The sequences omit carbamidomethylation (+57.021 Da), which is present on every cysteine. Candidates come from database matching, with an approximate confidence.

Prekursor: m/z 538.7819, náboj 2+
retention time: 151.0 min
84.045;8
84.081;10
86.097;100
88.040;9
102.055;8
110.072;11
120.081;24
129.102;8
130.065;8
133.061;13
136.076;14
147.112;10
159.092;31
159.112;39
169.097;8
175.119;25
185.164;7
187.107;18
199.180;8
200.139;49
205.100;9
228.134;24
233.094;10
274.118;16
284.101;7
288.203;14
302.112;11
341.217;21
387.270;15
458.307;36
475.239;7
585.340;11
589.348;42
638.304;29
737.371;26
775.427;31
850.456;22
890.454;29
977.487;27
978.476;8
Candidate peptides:
1) VSDWMAVIR (0.99)
Modified residues: none; Error: +0.7 ppm; Share of listed intensity explained: 56%; From protein: Serine/threonine-protein phosphatase 1 regulatory subunit 10 (PPP1R10, Q96QC0); Position in protein: 137-145; Neutral mass: 1075.549 Da; Order not shown by the fragments: none
Fragment annotation: imm(L/I) at 86.097 | y5 at 589.348 | a2 at 159.112 | y4 at 458.307 | imm(W) at 159.092 | y6 at 775.427 | y7 at 890.454 | y8 at 977.487 | y1 at 175.119 | b2 at 187.107 | int. DW-CO at 274.118 | y3 at 387.270 | y2 at 288.203 | int. DW at 302.112 | imm(D) at 88.040 | b2-H2O at 169.097

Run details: The sample is from Homo sapiens. Sample conditions: strain: K562; treatment: none (nuclear proteome); extract: nuclear extract, FASP digest; method: label-free, UPS2 spike-in. Fragmentation = HCD.